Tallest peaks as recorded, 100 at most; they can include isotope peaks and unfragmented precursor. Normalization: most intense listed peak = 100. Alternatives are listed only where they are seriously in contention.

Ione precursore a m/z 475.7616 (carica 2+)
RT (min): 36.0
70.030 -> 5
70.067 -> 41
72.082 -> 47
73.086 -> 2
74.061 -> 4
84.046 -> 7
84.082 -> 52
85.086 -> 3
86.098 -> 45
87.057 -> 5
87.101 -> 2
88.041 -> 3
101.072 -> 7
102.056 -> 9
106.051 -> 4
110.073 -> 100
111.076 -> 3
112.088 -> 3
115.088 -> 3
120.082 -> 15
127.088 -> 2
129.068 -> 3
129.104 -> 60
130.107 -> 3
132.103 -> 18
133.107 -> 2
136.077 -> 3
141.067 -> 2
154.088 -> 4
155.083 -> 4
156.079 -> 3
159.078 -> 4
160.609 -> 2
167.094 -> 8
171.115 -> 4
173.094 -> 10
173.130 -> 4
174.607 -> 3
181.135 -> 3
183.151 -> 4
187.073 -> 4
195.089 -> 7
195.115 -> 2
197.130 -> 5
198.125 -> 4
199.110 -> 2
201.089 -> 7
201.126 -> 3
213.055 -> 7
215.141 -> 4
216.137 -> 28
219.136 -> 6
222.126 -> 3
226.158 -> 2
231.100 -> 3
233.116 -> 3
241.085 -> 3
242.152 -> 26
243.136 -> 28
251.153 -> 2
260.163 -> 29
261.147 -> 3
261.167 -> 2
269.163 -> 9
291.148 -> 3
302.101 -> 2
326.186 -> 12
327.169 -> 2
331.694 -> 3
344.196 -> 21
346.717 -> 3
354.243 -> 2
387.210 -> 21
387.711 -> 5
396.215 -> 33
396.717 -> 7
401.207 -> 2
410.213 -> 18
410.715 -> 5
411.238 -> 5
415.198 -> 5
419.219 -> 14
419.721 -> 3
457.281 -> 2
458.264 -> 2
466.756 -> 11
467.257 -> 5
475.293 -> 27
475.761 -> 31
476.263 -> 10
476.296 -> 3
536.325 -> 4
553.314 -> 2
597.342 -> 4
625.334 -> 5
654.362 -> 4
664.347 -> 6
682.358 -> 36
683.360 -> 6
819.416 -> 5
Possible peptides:
1) EERPIGHL, probability 0.99
Modifications: none; Theoretical neutral mass: 949.4981 Da; Mass error: +11.1 ppm; Matched intensity: 41%; Backbone bonds with an ion: 6 of 7; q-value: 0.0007; Protein match: Chondroitin sulfate synthase 2 (CHPF, Q8IZ52); Position in protein: 170-177; Taxon: Homo sapiens; Precursor neutral mass: 949.509 Da; Order not shown by the fragments: P4-I5
Annotation:
70.067 P immonium
84.046 E-H2O immonium
86.098 L/I immonium
87.101 L/I immonium 13C
102.056 a1
110.073 H immonium
111.076 H immonium 13C
112.088 R-NH3 immonium
132.103 y1
133.107 y1 13C
231.100 a2
241.085 b2-H2O
251.153 y2-H2O
269.163 y2
326.186 y3
346.717 y6²⁺
401.207 b7-H2O²⁺
410.213 b7²⁺
410.715 b7²⁺ 13C
411.238 y7²⁺
415.198 b3
466.756 p-H2O²⁺
467.257 p-H2O²⁺ 13C
475.761 p²⁺
476.263 p²⁺ 13C
536.325 y5
597.342 a5
625.334 b5
654.362 a6
664.347 b6-H2O
682.358 b6
683.360 b6 13C
819.416 b7

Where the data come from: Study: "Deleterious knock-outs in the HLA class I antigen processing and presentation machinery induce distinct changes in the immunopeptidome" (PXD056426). Species: Homo sapiens. The study examines how knocking out single genes of the HLA class I antigen processing and presentation machinery (B2M, TAP1, TAP2, TAPBP, IRF2, PDIA3, ERAP1, GANAB, SPPL3, CANX, CALR) in isogenic HAP1 cells changes the presented immunopeptidome compared with wild type cells. Three biological replicates per clone were immunoprecipitated for HLA-I peptides and measured by DDA and DIA, alongside shotgun proteomics. Recorded for this sample: strain: HAP1; material: cultured cells; extract: HLA class I immunopeptides (W6/32 immunoprecipitation). Digestion: none; peptides measured without protease treatment. The fragmentation method was HCD, and the measurements were made on Q Exactive HF.